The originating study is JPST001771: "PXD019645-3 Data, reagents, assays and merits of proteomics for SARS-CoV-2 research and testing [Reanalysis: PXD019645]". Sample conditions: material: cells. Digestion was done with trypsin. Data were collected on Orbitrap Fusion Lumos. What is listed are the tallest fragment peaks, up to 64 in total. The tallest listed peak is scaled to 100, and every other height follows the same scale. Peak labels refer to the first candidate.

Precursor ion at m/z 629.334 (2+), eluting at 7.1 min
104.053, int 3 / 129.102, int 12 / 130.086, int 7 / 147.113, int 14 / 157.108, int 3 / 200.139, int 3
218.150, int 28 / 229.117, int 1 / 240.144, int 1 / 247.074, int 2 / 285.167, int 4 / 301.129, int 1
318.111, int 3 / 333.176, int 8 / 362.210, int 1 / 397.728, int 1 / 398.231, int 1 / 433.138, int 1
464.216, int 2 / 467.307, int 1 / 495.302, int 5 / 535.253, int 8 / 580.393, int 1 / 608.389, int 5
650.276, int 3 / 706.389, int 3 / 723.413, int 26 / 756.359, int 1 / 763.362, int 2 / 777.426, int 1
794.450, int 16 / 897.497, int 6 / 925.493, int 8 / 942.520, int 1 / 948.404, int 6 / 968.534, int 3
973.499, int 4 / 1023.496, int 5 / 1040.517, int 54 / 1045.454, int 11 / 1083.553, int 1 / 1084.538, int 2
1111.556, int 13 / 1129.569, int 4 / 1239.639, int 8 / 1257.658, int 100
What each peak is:
147.113,y1 +K
218.150,y2 +A
333.176,y3 +D
464.216,y4 +M
535.253,y5 +A
650.276,y6 +D
763.362,y7 +L
973.499,y9 +PI
285.167,b2 +RQ
495.302,b4 +PI
608.389,b5 +L
723.413,b6 +D
362.210,b6^2
794.450,b7 +A
397.728,b7^2
925.493,b8 +M
1040.517,b9 +D
1111.556,b10 +A
129.102,y1-18
130.086,y1-17
200.139,y2-18
1083.553,y10-18
1084.538,y10-17
706.389,b6-17
777.426,b7-17
1023.496,b9-17
467.307,a4
580.393,a5
897.497,a8
1257.658,precursor
229.117,int. LD
247.074,int. MD
318.111,int. DAM
433.138,int. DAMD
104.053,imm(M)
Sequence: RQPILDAMDAK
Confidence in the match: 99%
Next best: -
Modifications: none
Backbone bonds with an ion: 8 of 10
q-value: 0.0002
Neutral mass: 1256.653 Da
Stretches of unproven order: R1-Q2, P3-I4